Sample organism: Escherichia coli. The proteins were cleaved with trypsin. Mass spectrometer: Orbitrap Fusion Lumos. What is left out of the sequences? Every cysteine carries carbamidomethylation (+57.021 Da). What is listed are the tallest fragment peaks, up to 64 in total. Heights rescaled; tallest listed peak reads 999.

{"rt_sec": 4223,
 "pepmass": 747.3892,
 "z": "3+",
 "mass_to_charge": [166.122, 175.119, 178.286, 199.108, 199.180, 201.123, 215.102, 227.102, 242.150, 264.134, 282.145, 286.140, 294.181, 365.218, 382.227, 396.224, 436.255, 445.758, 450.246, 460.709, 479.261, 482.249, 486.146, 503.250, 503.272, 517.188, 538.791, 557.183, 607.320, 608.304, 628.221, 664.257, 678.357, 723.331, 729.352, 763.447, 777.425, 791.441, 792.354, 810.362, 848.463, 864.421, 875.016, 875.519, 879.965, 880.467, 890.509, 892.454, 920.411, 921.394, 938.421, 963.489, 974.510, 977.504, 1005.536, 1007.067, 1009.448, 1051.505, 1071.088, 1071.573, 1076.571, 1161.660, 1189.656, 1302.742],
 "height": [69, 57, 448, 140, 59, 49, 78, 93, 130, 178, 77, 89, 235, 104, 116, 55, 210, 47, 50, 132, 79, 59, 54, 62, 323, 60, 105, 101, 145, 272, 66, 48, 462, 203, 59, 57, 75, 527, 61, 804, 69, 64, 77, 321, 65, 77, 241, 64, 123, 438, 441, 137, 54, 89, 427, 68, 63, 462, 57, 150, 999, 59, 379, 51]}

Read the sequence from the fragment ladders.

The precursor m/z of 747.3892 at charge 3+ translates to a neutral mass of 2239.146 Da.

y ions, from the C-terminus, starting at water plus a proton (19.018):
y2 294.181: +275.163 = possibly F + K (order not shown)
y3 365.218: +71.037 = A
y4 436.255: +71.037 = A
y6 608.304: +172.049 = possibly D + G (order not shown)
y7 723.331: +115.027 = D
y8 810.362: +87.031 = S
y9 938.421: +128.059 = Q
y10 1051.505: +113.084 = L/I
Remainder from the last y ion to MH+: 1188.65 = a gap (residues unknown)

b fragments, read from the N-terminus, starting with one proton (1.007):
b? 479.261: +478.254 = a gap (residues unknown)
b? 607.320: +128.059 = Q
b? 678.357: +71.037 = A
b? 791.441: +113.084 = L/I
b? 890.509: +99.068 = V
b? 1005.536: +115.027 = D
b? 1076.571: +71.035 = A
b? 1189.656: +113.085 = L/I
b? 1302.742: +113.086 = L/I

What the steps support is [478.254]QALVDALLQSD[172.049]AA[275.163]; they leave the rest open. L stands for leucine or isoleucine, which have the same mass.

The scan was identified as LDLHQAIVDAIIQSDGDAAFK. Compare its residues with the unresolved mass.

478.254 = LDLH (calculated 478.254)
172.049 = GD (calculated 172.048)
275.163 = FK (calculated 275.163)
Calculated mass 2239.148 Da; observed 2239.146 Da.

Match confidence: high, 99%
Fragment annotation:
201.12,a2
215.10,int VD
242.15,int IQ
286.14,int VDA
294.18,y2
365.22,y3
396.22,b7++
436.26,y4
445.76,b8++
450.25,int LHQA
460.71,y9-H2O++
479.26,b4
503.27,b9++
538.79,b10++
607.32,b5
608.30,y6
678.36,b6
723.33,y7
763.45,a7
791.44,b7
792.35,y8-H2O
810.36,y8
890.51,b8
920.41,y9-H2O
921.39,y9-NH3
938.42,y9
1005.54,b9
1051.51,y10
1076.57,b10
1161.66,a11
1189.66,b11
1302.74,b12